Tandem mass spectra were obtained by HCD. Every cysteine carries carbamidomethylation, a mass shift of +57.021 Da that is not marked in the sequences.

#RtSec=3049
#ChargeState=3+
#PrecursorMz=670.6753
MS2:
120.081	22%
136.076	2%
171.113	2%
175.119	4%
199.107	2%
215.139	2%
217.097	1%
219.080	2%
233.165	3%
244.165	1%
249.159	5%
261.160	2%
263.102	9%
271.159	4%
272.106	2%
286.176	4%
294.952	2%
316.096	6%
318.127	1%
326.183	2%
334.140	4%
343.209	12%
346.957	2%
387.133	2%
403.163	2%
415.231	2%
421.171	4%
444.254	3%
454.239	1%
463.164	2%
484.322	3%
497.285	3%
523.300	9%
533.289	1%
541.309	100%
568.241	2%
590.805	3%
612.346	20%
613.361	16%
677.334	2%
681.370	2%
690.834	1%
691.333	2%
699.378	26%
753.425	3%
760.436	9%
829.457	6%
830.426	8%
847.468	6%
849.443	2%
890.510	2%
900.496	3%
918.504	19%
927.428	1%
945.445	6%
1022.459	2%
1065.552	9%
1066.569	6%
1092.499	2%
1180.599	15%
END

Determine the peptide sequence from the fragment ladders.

The precursor m/z of 670.6753 at charge 3+ translates to a neutral mass of 2009.004 Da.

y series, read from the C-terminus, starting from water plus a proton (19.018):
y1 175.119: +156.101 = R
y3 343.209: +168.090 = a gap that could be A + P
y4 444.254: +101.045 = T
y5 541.309: +97.055 = P
y6 612.346: +71.037 = A
y7 699.378: +87.032 = S
y8 830.426: +131.048 = M
y9 945.445: +115.019 = D
Last y ion to whole peptide (MH+): 1064.57 = a stretch of undetermined residues

b ladder (N-terminus first), start = proton (1.007):
b? 484.322: +483.315 = a stretch of undetermined residues
b? 613.361: +129.039 = E
b? 760.436: +147.075 = F
b? 847.468: +87.032 = S
b? 918.504: +71.036 = A
b? 1180.599: +262.095 = a gap that could be D + F, or M + M

Joining the ladders at b 918.504 and y 945.445: 147.07 = F

The steps fix [gap 483.315]EFSAFDMSAPT[gap 168.090]R, where a mass stands for residues that they leave open.

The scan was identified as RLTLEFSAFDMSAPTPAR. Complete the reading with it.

483.315 = RLTL (calculated 483.317)
168.090 = PA (calculated 168.090)
Peptide mass: 2009.004 Da (calculated).

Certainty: 0.99
Labelled peaks:
y5: 541.309
y7: 699.378
imm F: 120.081
y6: 612.346
b8: 918.504
b5: 613.361
b10: 1180.599
y3: 343.209
b6: 760.436
FD internal: 263.102
y5-H2O: 523.300
y8: 830.426
y9: 945.445
b7: 847.468
b7-H2O: 829.457
y1: 175.119
y5^2: 271.159
AFD internal: 334.140
SAFD internal: 421.171
y4: 444.254
b4: 484.322
b8-H2O: 900.496
b10^2: 590.805
MS internal: 219.080
PT internal: 199.107
y7-H2O: 681.370
y3-NH3: 326.183
b12-H2O^2 isotope: 691.333
b7-H2O^2: 415.231
a8: 890.510
LT internal: 215.139
PT-CO internal: 171.113
y9-H2O: 927.428
b12-H2O^2: 690.834
b9^2: 533.289